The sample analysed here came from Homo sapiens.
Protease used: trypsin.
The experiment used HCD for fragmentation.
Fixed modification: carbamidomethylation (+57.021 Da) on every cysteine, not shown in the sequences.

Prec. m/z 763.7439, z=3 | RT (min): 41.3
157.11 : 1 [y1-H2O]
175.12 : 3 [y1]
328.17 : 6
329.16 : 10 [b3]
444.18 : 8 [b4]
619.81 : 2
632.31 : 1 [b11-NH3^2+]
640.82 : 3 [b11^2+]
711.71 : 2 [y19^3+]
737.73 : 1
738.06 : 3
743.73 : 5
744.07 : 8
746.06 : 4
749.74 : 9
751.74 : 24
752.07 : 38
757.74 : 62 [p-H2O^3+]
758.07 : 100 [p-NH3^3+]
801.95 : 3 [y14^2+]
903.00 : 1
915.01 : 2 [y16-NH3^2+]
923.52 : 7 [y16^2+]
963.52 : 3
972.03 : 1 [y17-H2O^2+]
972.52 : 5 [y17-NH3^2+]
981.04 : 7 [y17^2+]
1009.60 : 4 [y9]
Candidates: {"RGDDSRPGPWRPLVKPGGWR": "very likely"}
Modified residues: none | Molecular formula: C102H157N35O26 | Calculated mass: 2288.2039 Da | Backbone bonds with an ion: 6 of 19 | From protein: Eukaryotic translation initiation factor 3 subunit A (EIF3A, Q14152) | Species: Homo sapiens | Measured neutral mass: 2288.210 Da | Stretches of unproven order: G2-D3, S5-R6, P7-R11, P12-W19